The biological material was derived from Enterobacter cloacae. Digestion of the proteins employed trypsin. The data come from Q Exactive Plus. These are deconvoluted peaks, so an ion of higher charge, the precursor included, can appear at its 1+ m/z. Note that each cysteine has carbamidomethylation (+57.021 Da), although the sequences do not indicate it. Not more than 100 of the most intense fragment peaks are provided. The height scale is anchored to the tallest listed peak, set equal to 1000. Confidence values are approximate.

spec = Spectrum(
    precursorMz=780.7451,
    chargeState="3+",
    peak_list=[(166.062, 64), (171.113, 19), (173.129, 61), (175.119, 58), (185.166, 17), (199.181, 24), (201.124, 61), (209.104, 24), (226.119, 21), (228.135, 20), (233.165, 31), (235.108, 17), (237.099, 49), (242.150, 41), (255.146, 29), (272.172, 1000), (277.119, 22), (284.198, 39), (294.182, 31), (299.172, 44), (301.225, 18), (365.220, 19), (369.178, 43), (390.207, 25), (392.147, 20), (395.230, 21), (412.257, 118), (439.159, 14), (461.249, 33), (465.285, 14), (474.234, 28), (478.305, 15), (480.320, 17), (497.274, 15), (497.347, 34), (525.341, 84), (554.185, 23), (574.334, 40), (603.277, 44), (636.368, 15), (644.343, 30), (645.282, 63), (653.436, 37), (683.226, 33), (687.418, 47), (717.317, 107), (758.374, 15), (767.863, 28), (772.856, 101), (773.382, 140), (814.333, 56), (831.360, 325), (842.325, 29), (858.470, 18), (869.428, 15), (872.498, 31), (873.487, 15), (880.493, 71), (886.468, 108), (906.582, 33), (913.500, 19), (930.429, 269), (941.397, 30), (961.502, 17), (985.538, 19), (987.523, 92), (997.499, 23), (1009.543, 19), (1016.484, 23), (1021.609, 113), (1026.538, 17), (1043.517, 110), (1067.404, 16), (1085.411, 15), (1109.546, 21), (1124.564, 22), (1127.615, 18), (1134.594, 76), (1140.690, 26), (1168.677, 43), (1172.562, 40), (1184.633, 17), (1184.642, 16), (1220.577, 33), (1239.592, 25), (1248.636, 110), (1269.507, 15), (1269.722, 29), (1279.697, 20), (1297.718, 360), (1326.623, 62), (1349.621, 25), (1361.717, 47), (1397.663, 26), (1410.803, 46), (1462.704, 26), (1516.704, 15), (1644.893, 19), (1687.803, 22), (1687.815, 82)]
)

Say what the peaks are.
175.119 -> y1; 272.172 -> y2; 474.234 -> y4; 603.277 -> y5; 717.317 -> y6; 831.360 -> y7; 930.429 -> y8; 1043.517 -> y9; 1172.562 -> y10; 1687.803 -> y15; 171.113 -> b2; 284.198 -> b3; 412.257 -> b4; 525.341 -> b5; 653.436 -> b6; 906.582 -> b9; 1021.609 -> b10; 1168.677 -> b11; 1297.718 -> b12; 1410.803 -> b13; 255.146 -> y2-17; 814.333 -> y7-17; 1516.704 -> y13-17; 395.230 -> b4-17; 1279.697 -> b12-18; 497.347 -> a5; 1269.722 -> a12; 242.150 -> int LQ; 277.119 -> int FE; 299.172 -> int GLQ; 369.178 -> int PGVD; 392.147 -> int DFE

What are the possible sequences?
LGLQIKPGVDFEIVNNESDPR
How sure: 99%
Close rivals: none

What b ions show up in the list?
b2, b3, b4, b5, b6, b9, b10, b11, b12 and b13.